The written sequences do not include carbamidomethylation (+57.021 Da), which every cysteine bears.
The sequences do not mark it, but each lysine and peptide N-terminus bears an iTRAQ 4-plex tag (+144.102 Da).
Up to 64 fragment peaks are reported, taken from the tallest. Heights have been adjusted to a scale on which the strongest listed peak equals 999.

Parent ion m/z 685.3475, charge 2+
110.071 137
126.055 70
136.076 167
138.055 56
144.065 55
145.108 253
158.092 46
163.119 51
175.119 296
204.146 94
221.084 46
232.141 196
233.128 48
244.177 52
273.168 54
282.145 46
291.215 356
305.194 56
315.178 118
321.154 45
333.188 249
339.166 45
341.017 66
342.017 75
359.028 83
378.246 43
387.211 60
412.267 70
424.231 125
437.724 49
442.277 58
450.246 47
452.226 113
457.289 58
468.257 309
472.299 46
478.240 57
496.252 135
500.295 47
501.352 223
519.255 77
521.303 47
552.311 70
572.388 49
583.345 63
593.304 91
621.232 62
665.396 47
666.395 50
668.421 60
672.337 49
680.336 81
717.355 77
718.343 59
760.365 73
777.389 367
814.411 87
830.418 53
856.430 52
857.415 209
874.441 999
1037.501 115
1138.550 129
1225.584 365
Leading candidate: STYPPSGPTYR (prob. 0.99)
Monoisotopic mass: 1368.6796 Da
Explained intensity: 58%
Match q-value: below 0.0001
Protein's organism: Mus musculus
Measured neutral mass: 1368.680 Da
Ion assignments: 874.441 (y8); 777.389 (b6); 468.257 (a3); 175.119 (y1); 145.108 (cleaved tag); 333.188 (b2); 857.415 (y8-NH3); 232.141 (b1); 136.076 (Y immonium); 496.252 (b3); 1138.550 (y10); 315.178 (b2-H2O); 1037.501 (y9); 204.146 (a1); 593.304 (b4); 680.336 (y6); 519.255 (y9 2+); 760.365 (y7-NH3); 478.240 (b3-H2O); 305.194 (a2); 856.430 (y8-H2O); 437.724 (y8 2+); 282.145 (int(PPS)); 158.092 (y1-NH3); 339.166 (int(PPSG)); 321.154 (y2-NH3)

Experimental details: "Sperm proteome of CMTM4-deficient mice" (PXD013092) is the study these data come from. The sample was taken from Mus musculus. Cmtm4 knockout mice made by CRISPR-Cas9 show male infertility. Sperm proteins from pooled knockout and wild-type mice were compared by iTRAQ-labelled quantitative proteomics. Peptides were produced with trypsin as the protease. The peptides were measured on Q Exactive.